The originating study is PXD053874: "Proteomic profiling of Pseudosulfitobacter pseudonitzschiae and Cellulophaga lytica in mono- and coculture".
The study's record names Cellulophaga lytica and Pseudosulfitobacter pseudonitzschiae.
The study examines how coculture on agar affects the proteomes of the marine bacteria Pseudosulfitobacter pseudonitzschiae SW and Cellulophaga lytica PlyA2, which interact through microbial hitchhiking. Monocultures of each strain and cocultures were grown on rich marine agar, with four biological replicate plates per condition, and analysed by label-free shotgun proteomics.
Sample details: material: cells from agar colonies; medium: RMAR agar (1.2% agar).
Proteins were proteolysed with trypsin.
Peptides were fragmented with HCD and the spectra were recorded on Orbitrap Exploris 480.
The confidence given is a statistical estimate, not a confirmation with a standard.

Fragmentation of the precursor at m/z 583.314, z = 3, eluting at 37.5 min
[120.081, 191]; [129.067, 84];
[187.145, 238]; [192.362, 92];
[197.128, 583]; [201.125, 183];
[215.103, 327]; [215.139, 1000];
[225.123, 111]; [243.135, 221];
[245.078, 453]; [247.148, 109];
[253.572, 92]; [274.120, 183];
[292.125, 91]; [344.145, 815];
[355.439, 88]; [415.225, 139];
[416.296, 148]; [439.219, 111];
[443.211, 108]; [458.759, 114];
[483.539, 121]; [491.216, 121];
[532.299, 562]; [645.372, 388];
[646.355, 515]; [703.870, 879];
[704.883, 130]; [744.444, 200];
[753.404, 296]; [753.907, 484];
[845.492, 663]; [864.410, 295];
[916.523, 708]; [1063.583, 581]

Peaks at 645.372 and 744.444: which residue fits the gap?
Gap: 99.072 | Match: valine (V) | Residue mass: 99.068

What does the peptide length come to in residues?
15 residues.

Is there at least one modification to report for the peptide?
Modifications to report: none.

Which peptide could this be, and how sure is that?
1. EIVDEVFATVNDRIK (prob. 0.99)

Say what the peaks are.
120.081 imm. F | 201.125 internal TV | 215.103 internal VD | 215.139 a2 | 225.123 b2-H2O | 243.135 b2 | 245.078 internal DE | 344.145 internal VDE | 416.296 y3 | 439.219 b4-H2O | 458.759 y8^2+ | 491.216 internal DEVF | 532.299 y9^2+ | 645.372 y5 | 646.355 y11^2+ | 703.870 y12^2+ | 744.444 y6 | 753.404 y13^2+ | 753.907 y13^2+ isotope | 845.492 y7 | 916.523 y8 | 1063.583 y9